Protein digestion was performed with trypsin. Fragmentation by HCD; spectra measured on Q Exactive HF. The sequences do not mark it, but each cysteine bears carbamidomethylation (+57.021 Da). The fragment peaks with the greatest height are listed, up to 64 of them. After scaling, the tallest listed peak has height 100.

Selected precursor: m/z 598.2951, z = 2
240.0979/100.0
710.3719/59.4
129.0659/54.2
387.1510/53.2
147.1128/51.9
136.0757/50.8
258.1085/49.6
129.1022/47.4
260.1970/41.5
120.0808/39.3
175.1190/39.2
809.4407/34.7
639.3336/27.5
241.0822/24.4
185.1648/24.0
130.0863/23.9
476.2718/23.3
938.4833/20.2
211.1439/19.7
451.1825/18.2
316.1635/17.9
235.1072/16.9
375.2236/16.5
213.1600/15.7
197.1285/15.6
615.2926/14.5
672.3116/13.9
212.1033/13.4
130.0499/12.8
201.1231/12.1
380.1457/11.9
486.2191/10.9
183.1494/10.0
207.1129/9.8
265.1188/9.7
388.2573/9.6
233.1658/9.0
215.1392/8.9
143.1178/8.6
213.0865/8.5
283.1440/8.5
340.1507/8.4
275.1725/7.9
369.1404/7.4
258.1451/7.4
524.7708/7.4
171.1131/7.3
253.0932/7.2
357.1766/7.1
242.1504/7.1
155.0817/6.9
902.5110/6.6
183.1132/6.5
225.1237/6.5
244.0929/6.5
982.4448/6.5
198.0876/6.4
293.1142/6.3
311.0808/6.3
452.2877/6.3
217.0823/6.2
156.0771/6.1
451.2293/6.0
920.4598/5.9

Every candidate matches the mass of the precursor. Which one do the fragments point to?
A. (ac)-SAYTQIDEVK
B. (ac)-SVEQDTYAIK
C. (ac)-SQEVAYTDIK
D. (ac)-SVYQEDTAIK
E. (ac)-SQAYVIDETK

Choose C, (ac)-SQEVAYTDIK. Matched b and y ions: 3 for A, 5 for B, 12 for C, 3 for D and 4 for E.

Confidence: 90%
Fragment assignments: b2-H2O (240.0979) | y6 (710.3719) | b3 (387.1510) | y1 (147.1128) | imm Y (136.0757) | b2 (258.1085) | y1-H2O (129.1022) | y2 (260.1970) | y7 (809.4407) | y5 (639.3336) | b2-NH3 (241.0822) | y1-NH3 (130.0863) | y4 (476.2718) | y8 (938.4833) | internal AYTD (451.1825) | internal AY (235.1072) | y3 (375.2236) | b1 (130.0499) | internal YTD (380.1457) | b4 (486.2191) | internal AY-CO (207.1129) | internal YT (265.1188) | internal VA-CO (143.1178) | b3-H2O (369.1404) | y9-H2O++ (524.7708) | internal VA (171.1131) | internal QEV (357.1766) | internal TD (217.0823)